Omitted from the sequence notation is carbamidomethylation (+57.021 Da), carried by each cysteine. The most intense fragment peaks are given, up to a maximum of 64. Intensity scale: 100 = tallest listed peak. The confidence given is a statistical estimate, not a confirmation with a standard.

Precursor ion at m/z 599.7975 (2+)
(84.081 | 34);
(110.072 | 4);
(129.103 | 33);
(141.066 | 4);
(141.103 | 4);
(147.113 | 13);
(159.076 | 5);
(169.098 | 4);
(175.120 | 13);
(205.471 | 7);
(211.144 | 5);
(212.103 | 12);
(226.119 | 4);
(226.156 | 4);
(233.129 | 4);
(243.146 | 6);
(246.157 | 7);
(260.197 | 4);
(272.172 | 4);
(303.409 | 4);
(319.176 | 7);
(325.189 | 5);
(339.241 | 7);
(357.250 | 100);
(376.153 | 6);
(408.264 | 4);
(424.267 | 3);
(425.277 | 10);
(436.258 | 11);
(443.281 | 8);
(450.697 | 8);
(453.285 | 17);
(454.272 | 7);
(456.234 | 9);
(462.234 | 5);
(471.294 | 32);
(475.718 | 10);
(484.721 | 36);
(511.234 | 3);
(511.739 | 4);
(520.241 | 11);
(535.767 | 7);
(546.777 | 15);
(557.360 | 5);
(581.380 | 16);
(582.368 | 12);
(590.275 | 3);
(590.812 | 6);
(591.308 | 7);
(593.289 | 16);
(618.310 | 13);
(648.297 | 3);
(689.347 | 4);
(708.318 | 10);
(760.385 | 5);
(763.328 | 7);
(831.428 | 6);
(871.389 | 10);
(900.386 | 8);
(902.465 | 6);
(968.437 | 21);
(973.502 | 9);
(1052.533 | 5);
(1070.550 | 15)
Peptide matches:
* KGIHDADSEAR, very likely, 90%
Modifications: none; Mass error: +5.5 ppm; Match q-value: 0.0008; Measured neutral mass: 1197.580 Da
Peak assignments: 84.08: immonium K-17 | 110.07: immonium H | 169.10: b2-17 | 175.12: y1 | 246.16: y2 | 450.70: y8^2 | 462.23: y4 | 648.30: y6 | 763.33: y7 | 900.39: y8

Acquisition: Organism(s): Homo sapiens. Conditions of this sample: material: anti-Flag immunoprecipitate from whole-cell lysate; extract: Flag affinity pull-down, SDS-PAGE gel bands. The sample was digested using trypsin. These are HCD spectra acquired on Q Exactive HF.